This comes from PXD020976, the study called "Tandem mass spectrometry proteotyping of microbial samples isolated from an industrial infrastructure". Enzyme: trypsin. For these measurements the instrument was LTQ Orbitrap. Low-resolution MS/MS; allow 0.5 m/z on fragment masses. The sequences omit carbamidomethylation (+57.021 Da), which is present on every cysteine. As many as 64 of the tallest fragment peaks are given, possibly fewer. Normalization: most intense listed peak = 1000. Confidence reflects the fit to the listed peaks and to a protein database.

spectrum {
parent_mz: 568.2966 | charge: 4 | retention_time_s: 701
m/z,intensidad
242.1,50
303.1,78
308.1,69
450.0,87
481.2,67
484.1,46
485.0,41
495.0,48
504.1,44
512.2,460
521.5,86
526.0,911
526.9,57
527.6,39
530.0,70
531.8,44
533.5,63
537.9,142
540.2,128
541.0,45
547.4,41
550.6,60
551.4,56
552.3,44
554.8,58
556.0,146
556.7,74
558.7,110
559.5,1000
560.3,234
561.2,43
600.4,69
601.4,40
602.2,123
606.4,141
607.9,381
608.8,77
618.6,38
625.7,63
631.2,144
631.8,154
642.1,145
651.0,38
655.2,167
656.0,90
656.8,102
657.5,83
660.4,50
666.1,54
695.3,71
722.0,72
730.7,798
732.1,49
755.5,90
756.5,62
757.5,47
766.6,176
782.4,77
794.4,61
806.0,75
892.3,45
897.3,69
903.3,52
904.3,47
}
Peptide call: IGHAAPLTGGIAHLGKDNEN[Deamidated]GAR
Confidence: 0.85
Lower-ranked matches: IGHAAPLTGGIAHLGKDN[Deamidated]ENGAR, 0.05
The doubt is over which residue is modified.
Modifications: deamidation on N20
Elemental formula: C96H156N32O32
Mass error: +0.4 ppm
Neutral mass: 2269.157 Da
Fragment assignments (top candidate):
ion	m/z
y(18)^3	607.9
y(20)^3 or b(14)^2	655.2
y(12)^2	642.1
y(10)^2 or y(16)^3	537.9
y(11)^2	606.4
b(20)^3	656.8
y(15)^2	755.5
b(5)	450.0
b(12)-H2O^2	521.5
y(3)	303.1
b(3)	308.1
b(7)	660.4
b(11)^2	495.0